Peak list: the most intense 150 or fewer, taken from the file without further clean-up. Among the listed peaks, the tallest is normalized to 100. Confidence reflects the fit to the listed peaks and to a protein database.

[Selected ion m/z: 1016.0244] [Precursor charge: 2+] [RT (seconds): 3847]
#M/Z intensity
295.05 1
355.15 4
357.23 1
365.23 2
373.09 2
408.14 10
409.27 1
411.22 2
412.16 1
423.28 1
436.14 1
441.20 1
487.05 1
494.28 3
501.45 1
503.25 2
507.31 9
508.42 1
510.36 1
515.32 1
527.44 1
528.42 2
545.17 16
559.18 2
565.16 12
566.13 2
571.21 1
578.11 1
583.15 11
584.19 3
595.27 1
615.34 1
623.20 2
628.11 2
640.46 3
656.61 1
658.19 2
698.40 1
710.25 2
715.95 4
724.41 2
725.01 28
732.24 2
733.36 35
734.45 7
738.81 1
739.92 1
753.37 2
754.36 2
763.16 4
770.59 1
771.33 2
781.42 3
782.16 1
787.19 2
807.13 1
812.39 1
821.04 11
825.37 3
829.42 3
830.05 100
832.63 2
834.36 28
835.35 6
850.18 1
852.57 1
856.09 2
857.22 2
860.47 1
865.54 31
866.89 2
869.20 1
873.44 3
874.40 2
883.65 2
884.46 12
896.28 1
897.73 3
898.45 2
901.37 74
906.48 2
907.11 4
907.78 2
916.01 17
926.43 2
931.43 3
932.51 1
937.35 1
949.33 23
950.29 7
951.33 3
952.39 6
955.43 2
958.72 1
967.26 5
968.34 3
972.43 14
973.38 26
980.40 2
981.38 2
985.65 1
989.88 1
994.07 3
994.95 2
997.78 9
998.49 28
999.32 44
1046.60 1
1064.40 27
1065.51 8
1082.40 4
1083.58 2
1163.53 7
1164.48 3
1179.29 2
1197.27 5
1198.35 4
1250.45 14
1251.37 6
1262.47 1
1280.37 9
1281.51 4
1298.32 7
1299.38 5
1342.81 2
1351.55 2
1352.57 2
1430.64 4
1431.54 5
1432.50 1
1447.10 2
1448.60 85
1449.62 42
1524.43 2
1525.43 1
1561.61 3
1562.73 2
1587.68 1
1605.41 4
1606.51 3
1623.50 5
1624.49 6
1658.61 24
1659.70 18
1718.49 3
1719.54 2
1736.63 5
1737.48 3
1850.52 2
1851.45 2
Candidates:
1. AETAPLPTSVDDTPEVLNR[+6.0201]	almost certain
Bonds covered: 14 of 18
Protein match: Phosphatidate cytidylyltransferase 2 (Cds2, Q99L43)
Location: 38-56
Observed mass: 2030.034 Da
Order not fixed by the main ion series: A1-E2, P7-T8, P14-E15, N18-R19
Explained peaks: 830.05 y15²⁺ | 1448.60 y13 | 1449.62 y13 M+1 | 733.36 y6 | 865.54 y16²⁺ | 834.36 y7 | 725.01 y13²⁺ | 1064.40 y9 | 1658.61 y15 | 949.33 y8 | 1659.70 y15 M+1 | 916.01 y17²⁺ | 1250.45 y11 | 565.16 b6-H2O | 821.04 y15-H2O²⁺ | 583.15 b6 | 408.14 y3 | 1280.37 b13-H2O | 507.31 y4 | 1065.51 y9 M+1 | 950.29 y8 M+1 | 1163.53 y10 | 734.45 y6 M+1 | 835.35 y7 M+1 | 1251.37 y11 M+1 | 967.26 b10 | 1431.54 y13-NH3 | 1736.63 b17 | 1082.40 b11 | 1430.64 y13-H2O | 1281.51 b13-H2O M+1 | 355.15 b4-H2O | 1561.61 y14 | 584.19 b6 M+1 | 1737.48 b17 M+1 | 1164.48 y10 M+1 | 968.34 b10 M+1 | 931.43 y8-H2O | 373.09 b4 | 1562.73 y14 M+1 | 566.13 b6-H2O M+1 | 1083.58 b11 M+1 | 932.51 y8-H2O M+1 | 1432.50 y13-NH3 M+1 | 409.27 y3 M+1 | 508.42 y4 M+1

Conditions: Species sampled: Mus musculus. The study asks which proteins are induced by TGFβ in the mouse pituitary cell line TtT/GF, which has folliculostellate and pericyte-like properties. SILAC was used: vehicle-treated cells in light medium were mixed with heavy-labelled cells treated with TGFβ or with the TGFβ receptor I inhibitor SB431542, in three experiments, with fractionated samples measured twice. Recorded for this sample: strain: TtT/GF; material: cultured cells; silac mix: vehicle (light) and SB431542 TGFβ receptor I inhibitor (heavy); fraction: fraction 1. Enzyme used for proteolysis: trypsin. Instrument = LTQ Orbitrap. Fragment masses are of low resolution, good to about 0.5 m/z.